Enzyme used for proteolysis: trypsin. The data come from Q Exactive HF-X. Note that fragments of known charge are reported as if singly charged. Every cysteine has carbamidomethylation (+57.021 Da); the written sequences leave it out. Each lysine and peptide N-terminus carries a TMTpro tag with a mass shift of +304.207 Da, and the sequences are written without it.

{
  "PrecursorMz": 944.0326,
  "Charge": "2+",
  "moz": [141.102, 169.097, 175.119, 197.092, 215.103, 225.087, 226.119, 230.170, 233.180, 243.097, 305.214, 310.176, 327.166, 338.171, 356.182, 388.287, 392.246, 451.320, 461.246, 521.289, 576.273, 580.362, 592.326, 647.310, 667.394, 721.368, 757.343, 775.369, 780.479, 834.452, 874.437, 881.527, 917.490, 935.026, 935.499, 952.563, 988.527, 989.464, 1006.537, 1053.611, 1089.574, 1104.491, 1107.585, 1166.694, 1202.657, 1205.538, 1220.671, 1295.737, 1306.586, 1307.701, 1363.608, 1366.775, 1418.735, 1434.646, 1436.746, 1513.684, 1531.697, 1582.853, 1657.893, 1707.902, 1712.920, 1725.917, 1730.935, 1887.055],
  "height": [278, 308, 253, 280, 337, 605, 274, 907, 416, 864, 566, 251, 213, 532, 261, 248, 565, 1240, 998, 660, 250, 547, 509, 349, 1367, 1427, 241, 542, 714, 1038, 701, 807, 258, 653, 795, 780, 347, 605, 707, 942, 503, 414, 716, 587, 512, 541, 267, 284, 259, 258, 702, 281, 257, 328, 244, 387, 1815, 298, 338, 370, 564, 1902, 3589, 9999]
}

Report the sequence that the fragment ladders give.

The precursor m/z of 944.0326 at charge 2+ translates to a neutral mass of 1886.051 Da.

y ladder as read from the C-terminus, with water plus a proton (19.018) as the base:
y1 451.320: +432.302 = K(+304.21)
y2 580.362: +129.042 = E
y3 667.394: +87.032 = S
y4 780.479: +113.085 = L/I
y5 881.527: +101.048 = T
y6 952.563: +71.036 = A
y7 1053.611: +101.048 = T
y8 1166.694: +113.083 = L/I
y9 1295.737: +129.043 = E
y10 1366.775: +71.038 = A
MH+ exceeds the last y ion by 520.28, corresponding to a gap that may be D + T, or E + S, after taking off the terminal +304.21 (this step gives no order)

For the b series, read from the N-terminus and start from a proton (1.007):
b1 392.246: +391.239 = S with the terminal +304.21
b2 521.289: +129.043 = E
b3 592.326: +71.037 = A
b4 721.368: +129.042 = E
b5 834.452: +113.084 = L/I
b6 935.499: +101.047 = T
b7 1006.537: +71.038 = A
b8 1107.585: +101.048 = T
b9 1220.671: +113.086 = L/I
b10 1307.701: +87.030 = S
b11 1436.746: +129.045 = E
Final b -> MH+ less water: 432.30 = K(+304.21)

Matched peptide: SEAELTATLSEK. Calculated mass: 1886.049 Da. Telling L from I takes more than these masses.

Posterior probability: 99%
Fragment annotation: 305.214 = tag ion; 392.246 = b1; 451.320 = y1; 521.289 = b2; 580.362 = y2; 592.326 = b3; 667.394 = y3; 721.368 = b4; 780.479 = y4; 834.452 = b5; 881.527 = y5; 917.490 = b6-H2O; 935.026 = prec-H2O(2+); 935.499 = b6; 952.563 = y6; 988.527 = b7-H2O; 1006.537 = b7; 1053.611 = y7; 1089.574 = b8-H2O; 1107.585 = b8; 1166.694 = y8; 1202.657 = b9-H2O; 1220.671 = b9; 1295.737 = y9; 1307.701 = b10; 1366.775 = y10; 1418.735 = b11-H2O; 1436.746 = b11; 1887.055 = prec